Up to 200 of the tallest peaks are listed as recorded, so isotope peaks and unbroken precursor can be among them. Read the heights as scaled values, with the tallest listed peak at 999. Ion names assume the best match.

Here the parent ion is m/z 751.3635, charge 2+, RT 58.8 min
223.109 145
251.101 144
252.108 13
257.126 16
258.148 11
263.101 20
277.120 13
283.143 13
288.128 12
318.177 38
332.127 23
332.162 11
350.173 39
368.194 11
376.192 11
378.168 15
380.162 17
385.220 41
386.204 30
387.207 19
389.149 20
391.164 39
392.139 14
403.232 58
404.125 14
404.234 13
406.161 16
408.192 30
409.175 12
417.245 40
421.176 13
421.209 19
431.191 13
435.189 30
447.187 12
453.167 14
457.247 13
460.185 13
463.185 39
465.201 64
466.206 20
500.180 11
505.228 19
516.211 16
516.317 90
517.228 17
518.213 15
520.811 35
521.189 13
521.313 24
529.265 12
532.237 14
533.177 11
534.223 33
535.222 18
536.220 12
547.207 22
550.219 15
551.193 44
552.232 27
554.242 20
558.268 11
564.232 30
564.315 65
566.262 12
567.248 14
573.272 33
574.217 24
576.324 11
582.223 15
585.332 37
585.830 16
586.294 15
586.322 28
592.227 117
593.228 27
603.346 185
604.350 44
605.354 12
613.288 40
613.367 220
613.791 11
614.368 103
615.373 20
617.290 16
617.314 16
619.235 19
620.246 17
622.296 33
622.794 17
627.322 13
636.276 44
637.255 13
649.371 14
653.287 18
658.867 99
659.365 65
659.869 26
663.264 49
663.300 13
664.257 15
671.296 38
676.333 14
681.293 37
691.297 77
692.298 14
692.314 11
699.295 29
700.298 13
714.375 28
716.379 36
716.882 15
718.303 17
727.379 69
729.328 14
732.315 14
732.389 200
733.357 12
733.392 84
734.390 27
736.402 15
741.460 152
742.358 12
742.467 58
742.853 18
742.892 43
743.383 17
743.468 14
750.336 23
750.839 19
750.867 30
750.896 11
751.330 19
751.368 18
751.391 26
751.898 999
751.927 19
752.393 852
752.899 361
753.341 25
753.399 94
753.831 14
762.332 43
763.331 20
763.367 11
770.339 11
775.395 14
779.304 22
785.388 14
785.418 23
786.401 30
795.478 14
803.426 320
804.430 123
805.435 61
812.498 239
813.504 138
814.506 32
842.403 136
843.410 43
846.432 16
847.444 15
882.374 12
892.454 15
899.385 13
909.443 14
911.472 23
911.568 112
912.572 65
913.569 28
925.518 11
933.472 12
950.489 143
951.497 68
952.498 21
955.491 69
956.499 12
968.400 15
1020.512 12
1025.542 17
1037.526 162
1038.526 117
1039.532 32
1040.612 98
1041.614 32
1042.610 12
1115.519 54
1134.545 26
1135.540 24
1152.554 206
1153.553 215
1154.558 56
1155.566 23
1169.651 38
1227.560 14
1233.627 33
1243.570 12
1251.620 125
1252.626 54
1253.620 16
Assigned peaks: 223.109 -> a2, 251.101 -> b2, 257.126 -> int QQ, 258.148 -> y2-NH3, 332.162 -> b3-H2O, 350.173 -> b3, 378.168 -> int YVD, 385.220 -> y3-H2O, 386.204 -> y3-NH3, 403.232 -> y3, 404.234 -> y3 13C, 435.189 -> int SFAE, 447.187 -> b4-H2O, 465.201 -> b4, 466.206 -> b4 13C, 516.317 -> y4, 534.223 -> b5-H2O, 535.222 -> b5-H2O 13C, 552.232 -> b5, 585.332 -> y5-H2O, 586.322 -> y5-NH3, 603.346 -> y5, 604.350 -> y5 13C, 605.354 -> y5 13C2, 617.314 -> y11-H2O++, 681.293 -> b6-H2O, 699.295 -> b6, 700.298 -> b6 13C, 714.375 -> y6-H2O, 732.389 -> y6, 733.392 -> y6 13C, 734.390 -> y6 13C2, 742.358 -> prec-H2O++, 742.853 -> prec-NH3++, 751.368 -> prec++, 770.339 -> b7, 785.418 -> y7-H2O, 786.401 -> y7-NH3, 803.426 -> y7, 804.430 -> y7 13C, 805.435 -> y7 13C2, 899.385 -> b8, 933.472 -> y8-NH3, 950.489 -> y8, 951.497 -> y8 13C, 952.498 -> y8 13C2, 968.400 -> b9-H2O, 1020.512 -> y9-NH3, 1037.526 -> y9, 1038.526 -> y9 13C, 1039.532 -> y9 13C2, 1134.545 -> y10-H2O, 1135.540 -> y10-H2O 13C, 1152.554 -> y10, 1153.553 -> y10 13C, 1154.558 -> y10 13C2, 1155.566 -> y10 13C3, 1227.560 -> b11, 1233.627 -> y11-H2O, 1251.620 -> y11, 1252.626 -> y11 13C, 1253.620 -> y11 13C2
Putative IDs:
  SYVDSFAESLQQK - 0.99
Mods: none | Chemical formula: C66H100N16O24 | Calculated mass: 1500.7096 Da | Share of listed intensity explained: 35% | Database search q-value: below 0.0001 | Precursor neutral mass: 1500.712 Da
Further peaks fit a co-eluting peptide: ADFEEVAKPLLDR (2+), giving 463.185 -> b4, 592.227 -> b5, 613.367 -> y5, 691.297 -> b6, 741.460 -> y6, 762.332 -> b7, 812.498 -> y7, 911.568 -> y8, 1040.612 -> y9, 1169.651 -> y10

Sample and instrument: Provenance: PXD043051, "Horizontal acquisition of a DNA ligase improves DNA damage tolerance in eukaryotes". Taxon: Adineta vaga. Conditions of this sample: material: whole animal soluble protein extract. The proteins were cleaved with trypsin. MS instrument: timsTOF Pro.